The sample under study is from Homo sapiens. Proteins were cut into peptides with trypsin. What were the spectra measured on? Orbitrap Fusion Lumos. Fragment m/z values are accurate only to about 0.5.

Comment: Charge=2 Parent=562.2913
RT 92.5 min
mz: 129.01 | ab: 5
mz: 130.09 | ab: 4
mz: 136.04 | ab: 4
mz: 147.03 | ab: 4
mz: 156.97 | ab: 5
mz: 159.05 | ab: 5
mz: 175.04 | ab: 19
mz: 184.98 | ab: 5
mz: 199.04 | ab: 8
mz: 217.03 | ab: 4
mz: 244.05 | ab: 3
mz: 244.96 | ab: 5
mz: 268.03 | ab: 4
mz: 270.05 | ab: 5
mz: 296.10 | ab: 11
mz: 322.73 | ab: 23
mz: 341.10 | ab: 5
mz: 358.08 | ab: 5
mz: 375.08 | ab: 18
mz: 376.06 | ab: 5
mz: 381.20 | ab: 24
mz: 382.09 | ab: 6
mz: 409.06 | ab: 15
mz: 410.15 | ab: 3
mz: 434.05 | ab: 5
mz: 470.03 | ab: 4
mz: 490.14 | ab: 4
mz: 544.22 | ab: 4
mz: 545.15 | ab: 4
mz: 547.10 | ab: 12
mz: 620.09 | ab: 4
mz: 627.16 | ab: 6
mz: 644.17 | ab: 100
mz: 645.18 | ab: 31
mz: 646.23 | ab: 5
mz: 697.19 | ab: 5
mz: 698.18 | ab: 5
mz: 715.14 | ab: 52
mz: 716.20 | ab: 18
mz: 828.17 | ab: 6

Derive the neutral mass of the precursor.
In daltons, 1122.568, from (m/z − 1.00728) × 2.

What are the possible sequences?
[Gln->pyro-Glu]-QALIAPGDAER
Probability: 0.99

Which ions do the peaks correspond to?
175.04 = y1, 375.08 = y3, 490.14 = y4, 547.10 = y5, 644.17 = y6, 322.73 = y6(2+), 715.14 = y7, 296.10 = b3, 409.06 = b4, 156.97 = y1-18, 627.16 = y6-17, 697.19 = y7-18, 698.18 = y7-17, 268.03 = a3, 381.20 = a4, 376.06 = y3 13C, 410.15 = b4 13C, 645.18 = y6 13C, 716.20 = y7 13C

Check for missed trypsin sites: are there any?
Missed sites: 0.

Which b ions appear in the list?
b3 and b4.

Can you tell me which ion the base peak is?
The identity of the m/z 644.17 peak is y6: the last 6 residues (PGDAER), charge 1+.

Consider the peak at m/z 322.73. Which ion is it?
The peak at m/z 322.73 is y6(2+): the last 6 residues (PGDAER), charge 2+.